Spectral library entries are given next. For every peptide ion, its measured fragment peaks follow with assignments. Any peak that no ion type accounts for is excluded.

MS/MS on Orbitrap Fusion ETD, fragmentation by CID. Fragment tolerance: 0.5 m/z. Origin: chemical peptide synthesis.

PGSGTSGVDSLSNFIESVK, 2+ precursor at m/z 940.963
643.35 -- 15 "b8+"
758.38 -- 33 "b9+"
827.32 -- 19 "b10-H2O+"
931.71 -- 100 "p-H2O++"
1036.53 -- 18 "y9+"
1123.55 -- 56 "y10+"
1124.63 -- 18 "y10+ iso1"
1238.59 -- 54 "y11+"
1239.53 -- 19 "y11+ iso1"
1337.60 -- 13 "y12+"
1394.64 -- 16 "y13+"
Posterior probability: 99%

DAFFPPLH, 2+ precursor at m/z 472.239
159.11 -- 5 "a2+"
187.11 -- 11 "b2+"
334.12 -- 85 "b3+"
366.25 -- 6 "y3+"
379.26 -- 60 "y6++"
453.16 -- 24 "a4+"
481.22 -- 49 "b4+"
482.23 -- 15 "b4+ iso1"
610.32 -- 100 "y5+"
611.35 -- 34 "y5+ iso1"
757.37 -- 19 "y6+"
758.32 -- 12 "y6+ iso1"
Posterior probability: 99%

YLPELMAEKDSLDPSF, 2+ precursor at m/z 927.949
350.17 -- 39 "y3+"
465.21 -- 16 "y4+"
616.37 -- 8 "b5+"
747.43 -- 11 "b6+"
790.12 -- 100 "y14++"
818.43 -- 20 "b7+"
819.45 -- 10 "b7+ iso1"
908.43 -- 18 "y8+"
919.14 -- 50 "p-H2O++"
1037.49 -- 16 "y9+"
1038.58 -- 12 "y9+ iso1"
1091.52 -- 8 "y10-NH3+"
1108.45 -- 16 "y10+"
1109.52 -- 8 "y10+ iso1"
1190.56 -- 8 "b10+"
1239.52 -- 18 "y11+"
1240.54 -- 9 "y11+ iso1"
1277.60 -- 11 "b11+"
1372.62 -- 9 "b12-H2O+"
1390.63 -- 30 "b12+"
1391.65 -- 24 "b12+ iso1"
1505.68 -- 77 "b13+"
1506.65 -- 63 "b13+ iso1"
Posterior probability: 99%

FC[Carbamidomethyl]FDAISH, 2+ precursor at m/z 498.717
243.07 -- 6 "y2+"
280.08 -- 6 "a2+"
308.11 -- 36 "b2+"
356.21 -- 5 "y3+"
425.35 -- 14 "y7++"
427.24 -- 9 "y4+ or a3+"
455.19 -- 8 "b3+"
489.43 -- 33 "p-H2O++"
542.24 -- 17 "y5+"
543.17 -- 5 "y5+ iso1"
570.23 -- 7 "b4+"
689.32 -- 100 "y6+"
690.32 -- 36 "y6+ iso1"
849.34 -- 9 "y7+"
Posterior probability: 99%

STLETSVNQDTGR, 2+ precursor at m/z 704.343
448.22 -- 12 "y4+"
514.26 -- 12 "b5-H2O+"
532.26 -- 12 "b5+"
576.43 -- 60 "y5+"
601.37 -- 20 "b6-H2O+ or y11-H2O++"
610.42 -- 22 "y11++"
690.35 -- 48 "y6+"
691.37 -- 14 "y6+ iso1"
695.14 -- 100 "p-H2O++"
789.40 -- 19 "y7+"
790.41 -- 8 "y7+ iso1"
876.43 -- 29 "y8+"
877.45 -- 10 "y8+ iso1"
977.44 -- 32 "y9+"
978.48 -- 14 "y9+ iso1"
1106.46 -- 9 "y10+"
Posterior probability: 99%

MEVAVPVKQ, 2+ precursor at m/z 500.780
261.16 -- 28 "b2+"
275.16 -- 8 "y2+"
360.10 -- 19 "b3+"
431.16 -- 28 "b4+"
432.17 -- 11 "b4+ iso1"
471.29 -- 98 "y4+"
491.52 -- 100 "p-H2O++"
530.32 -- 46 "b5+"
531.22 -- 12 "b5+ iso1"
570.37 -- 23 "y5+"
571.41 -- 9 "y5+ iso1"
609.29 -- 16 "b6-H2O+"
641.36 -- 38 "y6+"
642.41 -- 18 "y6+ iso1"
726.34 -- 9 "b7+"
740.44 -- 40 "y7+"
741.48 -- 19 "y7+ iso1"
854.44 -- 11 "b8+"
Posterior probability: 99%